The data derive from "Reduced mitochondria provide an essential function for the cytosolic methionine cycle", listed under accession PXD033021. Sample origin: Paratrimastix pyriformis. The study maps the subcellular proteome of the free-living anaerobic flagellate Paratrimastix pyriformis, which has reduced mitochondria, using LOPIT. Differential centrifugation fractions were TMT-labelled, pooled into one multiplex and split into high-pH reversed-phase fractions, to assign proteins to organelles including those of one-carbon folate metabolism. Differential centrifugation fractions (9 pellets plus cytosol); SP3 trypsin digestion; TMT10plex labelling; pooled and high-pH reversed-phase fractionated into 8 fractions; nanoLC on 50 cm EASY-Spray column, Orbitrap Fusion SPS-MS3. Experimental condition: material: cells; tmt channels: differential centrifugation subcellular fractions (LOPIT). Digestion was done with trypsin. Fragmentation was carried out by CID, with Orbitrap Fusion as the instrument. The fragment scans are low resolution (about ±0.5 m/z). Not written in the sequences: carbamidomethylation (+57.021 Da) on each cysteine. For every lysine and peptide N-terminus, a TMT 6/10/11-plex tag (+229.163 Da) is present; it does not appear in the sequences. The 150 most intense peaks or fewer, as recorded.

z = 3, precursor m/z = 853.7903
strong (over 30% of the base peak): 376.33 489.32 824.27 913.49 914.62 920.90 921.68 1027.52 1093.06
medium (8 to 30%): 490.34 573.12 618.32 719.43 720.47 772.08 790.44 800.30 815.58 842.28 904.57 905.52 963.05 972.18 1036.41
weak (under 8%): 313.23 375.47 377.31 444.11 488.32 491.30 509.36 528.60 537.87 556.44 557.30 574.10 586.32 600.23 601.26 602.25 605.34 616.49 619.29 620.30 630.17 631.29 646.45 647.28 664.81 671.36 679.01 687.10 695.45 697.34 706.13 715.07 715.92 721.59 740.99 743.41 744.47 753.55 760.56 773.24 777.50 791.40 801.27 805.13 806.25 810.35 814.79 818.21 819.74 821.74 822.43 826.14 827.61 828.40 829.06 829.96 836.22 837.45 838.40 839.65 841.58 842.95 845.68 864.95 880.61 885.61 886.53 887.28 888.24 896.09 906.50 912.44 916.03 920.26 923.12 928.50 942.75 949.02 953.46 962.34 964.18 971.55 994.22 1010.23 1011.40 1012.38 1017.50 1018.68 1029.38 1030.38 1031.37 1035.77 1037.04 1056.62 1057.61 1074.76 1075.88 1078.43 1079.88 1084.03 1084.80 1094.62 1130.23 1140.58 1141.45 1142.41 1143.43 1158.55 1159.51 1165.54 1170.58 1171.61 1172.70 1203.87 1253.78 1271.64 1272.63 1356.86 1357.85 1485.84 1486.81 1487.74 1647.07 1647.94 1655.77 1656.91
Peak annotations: y1 at 376.33, y1 isotope at 377.31, y2 at 489.32, y2 isotope at 490.34, b4 at 556.44, y3 at 618.32, y3 isotope at 619.29, b5 at 671.36, y10 2+ at 695.45, y4 at 719.43, y4 isotope at 720.47, b11 2+ at 743.41, b12 2+ at 772.08, y5 at 790.44, y5 isotope at 791.40, b6 at 800.30, b6 isotope at 801.27, y12 2+ at 824.27, b13 2+ at 828.40, y13 2+ at 880.61, y6 at 904.57, y6 isotope at 905.52, b7 at 913.49, b7 isotope at 914.62, b15 2+ at 920.90, b16 2+ at 971.55, y7 at 1017.50, b17 2+ at 1036.41, y8-H2O at 1056.62, y8-NH3 at 1057.61, b9 at 1170.58, b9 isotope at 1171.61, b11 at 1485.84, b13 at 1655.77, b13 isotope at 1656.91
Interpretation: GLGVDEIPCWEGLNATEIK
ID confidence: 99%
Next best: nothing close
Modifications: only the fixed ones
Molecular formula: C108[13C]8H185N25[15N]2O35S
Monoisotopic mass: 2558.3456 Da
Matched intensity: 52%
Cleavages seen: 13 of 18
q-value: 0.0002
Taxon: Paratrimastix pyriformis
Observed mass: 2558.349 Da
Residues the ladder does not order: G1-V4, P8-C9, W10-E11